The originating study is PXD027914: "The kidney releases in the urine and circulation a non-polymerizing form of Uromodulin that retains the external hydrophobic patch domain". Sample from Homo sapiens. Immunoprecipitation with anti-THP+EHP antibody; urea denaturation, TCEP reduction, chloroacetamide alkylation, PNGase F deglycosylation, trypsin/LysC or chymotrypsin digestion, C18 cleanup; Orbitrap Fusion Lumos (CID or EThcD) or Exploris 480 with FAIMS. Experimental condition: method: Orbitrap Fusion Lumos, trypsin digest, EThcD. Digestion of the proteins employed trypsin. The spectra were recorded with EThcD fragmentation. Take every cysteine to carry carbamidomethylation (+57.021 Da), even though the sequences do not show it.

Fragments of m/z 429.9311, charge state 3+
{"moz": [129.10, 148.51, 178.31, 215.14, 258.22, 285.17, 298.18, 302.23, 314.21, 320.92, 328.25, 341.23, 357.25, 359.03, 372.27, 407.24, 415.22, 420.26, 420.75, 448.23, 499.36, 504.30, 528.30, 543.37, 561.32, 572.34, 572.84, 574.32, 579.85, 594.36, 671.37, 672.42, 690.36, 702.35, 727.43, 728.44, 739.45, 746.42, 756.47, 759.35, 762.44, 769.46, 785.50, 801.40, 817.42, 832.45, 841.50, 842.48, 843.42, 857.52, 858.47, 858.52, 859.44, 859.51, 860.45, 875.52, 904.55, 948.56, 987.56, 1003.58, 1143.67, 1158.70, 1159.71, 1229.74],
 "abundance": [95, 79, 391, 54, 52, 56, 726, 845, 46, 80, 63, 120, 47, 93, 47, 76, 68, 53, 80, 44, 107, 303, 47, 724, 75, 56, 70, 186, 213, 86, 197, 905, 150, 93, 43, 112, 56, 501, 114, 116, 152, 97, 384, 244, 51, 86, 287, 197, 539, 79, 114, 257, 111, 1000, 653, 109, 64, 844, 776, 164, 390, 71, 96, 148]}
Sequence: KRQLELYLPK
Certainty: near certain, 99%
Elemental formula: C60H102N16O15; Error: +0.3 ppm; Intensity explained: 56%; Cleavages seen: 8 of 9; Protein match: Plasma serine protease inhibitor (SERPINA5, P05154); Position in protein: 296-305; Neutral mass: 1286.771 Da; Order not fixed by the main ion series: L8-P9
Peak labels: 859.51 -> z7, 672.42 -> c5, 302.23 -> c2, 948.56 -> c7, 987.56 -> z8, 543.37 -> c4, 746.42 -> z6, 1143.67 -> z9, 785.50 -> c6, 504.30 -> z4, 579.85 -> c9++, 1003.58 -> y8, 762.44 -> y6, 341.23 -> z3, 875.52 -> y7, 1159.71 -> c9 13C, 129.10 -> y1-H2O, 857.52 -> y7-H2O, 1158.70 -> c9, 572.84 -> z9++ 13C, 285.17 -> internal-RQ, 572.34 -> z9++, 357.25 -> y3